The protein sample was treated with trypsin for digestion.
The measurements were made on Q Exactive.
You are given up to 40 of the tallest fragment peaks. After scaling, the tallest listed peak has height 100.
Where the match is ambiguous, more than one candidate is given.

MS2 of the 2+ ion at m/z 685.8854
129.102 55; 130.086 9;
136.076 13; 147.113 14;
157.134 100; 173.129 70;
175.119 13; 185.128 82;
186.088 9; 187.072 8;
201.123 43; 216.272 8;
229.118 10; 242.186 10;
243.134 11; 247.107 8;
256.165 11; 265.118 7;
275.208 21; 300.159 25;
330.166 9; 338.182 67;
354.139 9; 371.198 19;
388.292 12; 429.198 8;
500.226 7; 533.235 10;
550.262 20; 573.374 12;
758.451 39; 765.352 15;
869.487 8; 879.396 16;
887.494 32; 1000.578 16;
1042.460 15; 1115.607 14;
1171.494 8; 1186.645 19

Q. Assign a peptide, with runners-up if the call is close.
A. ALADLEANGQIKK
Match confidence: high, 99%

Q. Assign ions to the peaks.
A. [(129.102, "y1-H2O"), (130.086, "y1-NH3"), (147.113, "y1"), (157.134, "a2"), (185.128, "b2"), (186.088, "internal-AN"), (187.072, "internal-AD"), (229.118, "internal-DL"), (242.186, "internal-IK"), (243.134, "internal-LE"), (256.165, "b3"), (275.208, "y2"), (388.292, "y3"), (429.198, "internal-ADLE"), (573.374, "y5"), (758.451, "y7"), (869.487, "y8-H2O"), (887.494, "y8"), (1000.578, "y9"), (1115.607, "y10"), (1186.645, "y11")]
Apparently also in the isolation window: SLEYNSQPDYR (2+, m/z 686.31): y1 175.119, b2 201.123, b3 330.166, y2 338.182, y4 550.262, y6 765.352, y7 879.396, y8 1042.460, y9 1171.494